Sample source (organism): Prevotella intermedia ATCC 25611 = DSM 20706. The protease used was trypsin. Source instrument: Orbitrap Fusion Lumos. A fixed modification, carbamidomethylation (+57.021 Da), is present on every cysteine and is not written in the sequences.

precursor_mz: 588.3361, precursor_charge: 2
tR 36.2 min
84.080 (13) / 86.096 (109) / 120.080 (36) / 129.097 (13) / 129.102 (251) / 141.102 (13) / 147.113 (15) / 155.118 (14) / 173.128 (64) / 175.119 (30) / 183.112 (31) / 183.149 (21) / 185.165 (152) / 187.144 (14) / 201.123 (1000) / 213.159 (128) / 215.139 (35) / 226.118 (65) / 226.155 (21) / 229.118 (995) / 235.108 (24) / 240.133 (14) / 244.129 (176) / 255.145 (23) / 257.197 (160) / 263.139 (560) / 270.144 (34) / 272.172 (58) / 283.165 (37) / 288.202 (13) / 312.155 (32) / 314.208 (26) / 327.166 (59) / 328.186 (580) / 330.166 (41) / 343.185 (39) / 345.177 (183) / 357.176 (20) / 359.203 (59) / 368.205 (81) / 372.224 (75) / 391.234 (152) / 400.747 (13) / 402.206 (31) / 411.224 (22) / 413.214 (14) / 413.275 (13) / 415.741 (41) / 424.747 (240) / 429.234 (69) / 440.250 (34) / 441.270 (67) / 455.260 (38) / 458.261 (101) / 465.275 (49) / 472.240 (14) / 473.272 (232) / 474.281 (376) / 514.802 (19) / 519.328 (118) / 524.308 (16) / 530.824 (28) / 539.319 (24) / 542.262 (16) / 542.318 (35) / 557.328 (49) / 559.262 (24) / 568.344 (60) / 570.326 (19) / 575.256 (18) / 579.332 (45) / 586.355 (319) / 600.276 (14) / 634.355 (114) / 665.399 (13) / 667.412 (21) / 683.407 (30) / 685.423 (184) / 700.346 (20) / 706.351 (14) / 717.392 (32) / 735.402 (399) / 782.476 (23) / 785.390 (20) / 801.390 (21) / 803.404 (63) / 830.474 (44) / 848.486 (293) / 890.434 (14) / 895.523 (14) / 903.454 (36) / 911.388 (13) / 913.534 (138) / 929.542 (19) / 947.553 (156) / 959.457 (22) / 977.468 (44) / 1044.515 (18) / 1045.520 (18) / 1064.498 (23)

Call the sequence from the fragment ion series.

The precursor sits at m/z 588.3361 with charge 2+, so the neutral mass is 1174.658 Da.

The y ions, taken from the C-terminus, build up from water plus a proton (19.018):
y2 263.139: +244.121 = a gap that may be F + P, or L/I + M (this step gives no order)
y3 391.234: +128.095 = K
y4 519.328: +128.094 = K
y5 634.355: +115.027 = D
y6 735.402: +101.047 = T
y7 848.486: +113.084 = L/I
y8 947.553: +99.067 = V
Difference between MH+ and the last y ion: 228.11 = a gap that may be D + L/I, or E + V, or M + P (this step gives no order)

The b series is read from the N-terminus and starts from a proton (1.007):
b2 229.118: +228.111 = a gap that may be D + L/I, or E + V, or M + P (this step gives no order)
b3 328.186: +99.068 = V
b4 441.270: +113.084 = L/I
b5 542.318: +101.048 = T
b 913.534: +371.216 = a gap of unknown composition
Whole peptide (MH+, less water) minus the last b ion: 244.12 = a gap that may be F + P, or L/I + M (this step gives no order)

So far the sequence reads {228.111}VLTDKK{244.121}, with masses in place of the unread parts. Read L as L or I.

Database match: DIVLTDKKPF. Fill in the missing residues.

DI weighs 228.111, for the gap of 228.111.
PF weighs 244.121, for the gap of 244.121.
Total: 1174.660 Da calculated, 1174.658 Da from the precursor.

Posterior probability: 99%
Peak labels: 84.080 immonium K-NH3, 86.096 immonium L/I, 120.080 immonium F, 185.165 internal-IV-CO, 187.144 internal-LT-CO, 201.123 a2, 213.159 internal-IV, 215.139 internal-LT, 226.155 internal-KP, 229.118 b2, 244.129 internal-DK, 257.197 internal-KK, 263.139 y2, 312.155 internal-LTD-H2O, 314.208 internal-VLT, 327.166 internal-TDK-H2O, 328.186 b3, 330.166 internal-LTD, 345.177 internal-TDK, 359.203 y6-H2O++, 368.205 y6++, 372.224 internal-DKK, 391.234 y3, 413.275 a4, 415.741 y7-H2O++, 424.747 y7++, 429.234 internal-VLTD, 441.270 b4, 458.261 internal-LTDK, 465.275 y8-H2O++, 473.272 internal-TDKK, 474.281 y8++, 519.328 y4, 524.308 b5-H2O, 530.824 y9++, 542.318 b5, 579.332 parent-H2O++, 634.355 y5, 717.392 y6-H2O, 735.402 y6, 830.474 y7-H2O, 848.486 y7, 895.523 b8-H2O, 913.534 b8, 929.542 y8-H2O, 947.553 y8